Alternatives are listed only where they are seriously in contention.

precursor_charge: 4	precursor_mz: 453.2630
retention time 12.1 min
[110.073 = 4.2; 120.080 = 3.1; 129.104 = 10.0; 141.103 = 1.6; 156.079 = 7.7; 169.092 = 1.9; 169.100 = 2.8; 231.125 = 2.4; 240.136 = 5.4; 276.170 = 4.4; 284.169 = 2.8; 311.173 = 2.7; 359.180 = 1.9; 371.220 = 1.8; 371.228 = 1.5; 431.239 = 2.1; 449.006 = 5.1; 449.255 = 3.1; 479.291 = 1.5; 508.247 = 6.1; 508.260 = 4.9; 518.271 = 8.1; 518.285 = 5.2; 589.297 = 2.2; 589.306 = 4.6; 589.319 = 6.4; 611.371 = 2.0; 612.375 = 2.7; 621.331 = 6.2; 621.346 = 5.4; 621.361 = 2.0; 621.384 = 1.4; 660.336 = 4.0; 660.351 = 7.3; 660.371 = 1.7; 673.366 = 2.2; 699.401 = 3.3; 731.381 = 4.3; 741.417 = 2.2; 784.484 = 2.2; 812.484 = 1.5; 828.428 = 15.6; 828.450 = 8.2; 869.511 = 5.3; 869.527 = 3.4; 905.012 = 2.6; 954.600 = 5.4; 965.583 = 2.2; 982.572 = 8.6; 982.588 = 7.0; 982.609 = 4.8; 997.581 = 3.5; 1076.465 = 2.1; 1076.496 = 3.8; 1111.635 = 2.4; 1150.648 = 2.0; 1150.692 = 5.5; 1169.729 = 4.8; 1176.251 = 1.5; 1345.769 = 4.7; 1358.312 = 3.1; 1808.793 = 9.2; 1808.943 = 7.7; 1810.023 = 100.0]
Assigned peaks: 156.079 = y1, 284.169 = y2, 431.239 = y3, 518.271 = y4, 589.306 = y5, 660.351 = y6, 731.381 = y7, 828.428 = y8, 1111.635 = y11, 371.220 = y11^3+, 371.228 = b3, 699.401 = b6, 812.484 = b7, 869.511 = b8, 982.588 = b9, 1150.692 = b11, 611.371 = b12^2+, 240.136 = b2-H2O, 965.583 = b9-NH3, 954.600 = a9, 449.006 = precursor-NH3^4+, 1810.023 = precursor, 311.173 = internal-PAAA, 110.073 = imm. H, 120.080 = imm. F, 449.255 = precursor-NH3^4+ isotope
Hits:
- KELKEALGIPAAASFKH | very high, 99%
Modified residues: none
Elemental formula: C83H136N22O23
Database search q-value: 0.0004
From protein: Bifunctional purine biosynthesis protein ATIC (ATIC, P31939)
Observed mass: 1809.023 Da

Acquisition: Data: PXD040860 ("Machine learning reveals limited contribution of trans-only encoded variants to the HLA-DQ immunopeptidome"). The sample was prepared from Homo sapiens. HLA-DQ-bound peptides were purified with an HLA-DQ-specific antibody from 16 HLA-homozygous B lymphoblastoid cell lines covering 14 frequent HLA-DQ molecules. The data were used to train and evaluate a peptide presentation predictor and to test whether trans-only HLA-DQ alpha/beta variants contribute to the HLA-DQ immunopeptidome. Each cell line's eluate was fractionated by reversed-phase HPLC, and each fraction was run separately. Conditions of this sample: run type: fraction series; strain: IHW09090; material: HLA-homozygous B lymphoblastoid cells; medium: RPMI with 15% fetal bovine serum and sodium pyruvate; extract: HLA-DQ-bound peptides (SPVL3 antibody affinity eluate); fraction: RP-HPLC fraction 20. These are peptides measured without any protease digest. Mass spectrometer used: TripleTOF 5600.